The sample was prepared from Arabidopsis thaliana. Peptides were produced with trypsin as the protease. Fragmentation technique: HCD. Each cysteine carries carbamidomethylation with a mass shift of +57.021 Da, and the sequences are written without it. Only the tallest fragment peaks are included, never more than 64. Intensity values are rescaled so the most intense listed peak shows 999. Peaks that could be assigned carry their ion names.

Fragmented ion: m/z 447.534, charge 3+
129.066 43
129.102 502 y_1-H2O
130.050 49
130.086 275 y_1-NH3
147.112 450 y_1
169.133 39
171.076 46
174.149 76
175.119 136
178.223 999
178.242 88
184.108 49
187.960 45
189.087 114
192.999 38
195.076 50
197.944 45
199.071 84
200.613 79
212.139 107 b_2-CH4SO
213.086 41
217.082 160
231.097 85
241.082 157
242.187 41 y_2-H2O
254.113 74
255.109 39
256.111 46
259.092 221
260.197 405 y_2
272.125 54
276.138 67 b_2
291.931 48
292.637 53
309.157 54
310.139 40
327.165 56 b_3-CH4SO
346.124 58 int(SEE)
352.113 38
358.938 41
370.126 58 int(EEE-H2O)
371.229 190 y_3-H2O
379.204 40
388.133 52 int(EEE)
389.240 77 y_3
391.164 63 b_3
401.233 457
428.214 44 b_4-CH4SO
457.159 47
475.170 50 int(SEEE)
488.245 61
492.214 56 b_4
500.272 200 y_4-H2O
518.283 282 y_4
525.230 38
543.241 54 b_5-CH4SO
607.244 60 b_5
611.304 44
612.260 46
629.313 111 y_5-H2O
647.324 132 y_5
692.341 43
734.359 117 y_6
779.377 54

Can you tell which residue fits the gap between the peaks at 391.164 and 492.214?
The two peaks differ by 101.050; this matches threonine (T), residue mass 101.048.

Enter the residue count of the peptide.
Peptide length = 11 residues.

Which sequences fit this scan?
M(+15.99)KDTDSEEELK
Reliability: confident

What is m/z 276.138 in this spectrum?
Ion: b_2. m/z: 276.138. Corresponds to the first 2 residues (MK), charge 1+.

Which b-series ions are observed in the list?
b2, b3, b4 and b5.